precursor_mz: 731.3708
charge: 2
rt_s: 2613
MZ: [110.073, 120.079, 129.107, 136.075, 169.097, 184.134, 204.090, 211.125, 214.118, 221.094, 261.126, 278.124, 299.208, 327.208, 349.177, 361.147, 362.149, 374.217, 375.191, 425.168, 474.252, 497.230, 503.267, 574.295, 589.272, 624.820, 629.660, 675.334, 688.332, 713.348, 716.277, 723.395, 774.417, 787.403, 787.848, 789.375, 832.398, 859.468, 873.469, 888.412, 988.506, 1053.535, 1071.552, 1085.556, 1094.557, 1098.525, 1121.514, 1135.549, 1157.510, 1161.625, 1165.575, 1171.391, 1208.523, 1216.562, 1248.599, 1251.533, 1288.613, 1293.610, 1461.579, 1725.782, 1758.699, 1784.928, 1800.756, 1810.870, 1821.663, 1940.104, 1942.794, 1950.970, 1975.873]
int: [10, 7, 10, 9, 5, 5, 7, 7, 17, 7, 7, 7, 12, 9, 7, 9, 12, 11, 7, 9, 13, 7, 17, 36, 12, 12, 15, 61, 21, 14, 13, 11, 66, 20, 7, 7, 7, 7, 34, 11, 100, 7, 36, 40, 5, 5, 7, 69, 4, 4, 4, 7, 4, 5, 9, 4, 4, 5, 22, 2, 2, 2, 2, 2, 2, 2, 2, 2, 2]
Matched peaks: {"y3+": 374.22, "y4+": 503.27, "y5+": 574.30, "y6+": 675.33, "y7+": 774.42, "y8+": 873.47, "y9+": 988.51, "y10+": 1135.55, "y11++": 624.82, "b3+": 214.12, "b4+": 327.21, "b6+": 589.27, "b7+": 688.33, "b8+": 787.40, "y10-CH4SO+": 1071.55, "a4+": 299.21, "int. IM[Oxidation]": 261.13}
First choice: GGVIM[Oxidation]DVVTAEQAR
Confidence: very strong
Elemental formula: C60H104N18O22S; Matched intensity: 58%; Bond coverage: 9 of 13; Neutral mass: 1460.727 Da; Residues whose order the peaks leave open: G1-V3, Q12-R14

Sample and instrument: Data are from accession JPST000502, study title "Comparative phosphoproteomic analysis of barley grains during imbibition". Protease: trypsin. Spectrometer: TripleTOF 5600.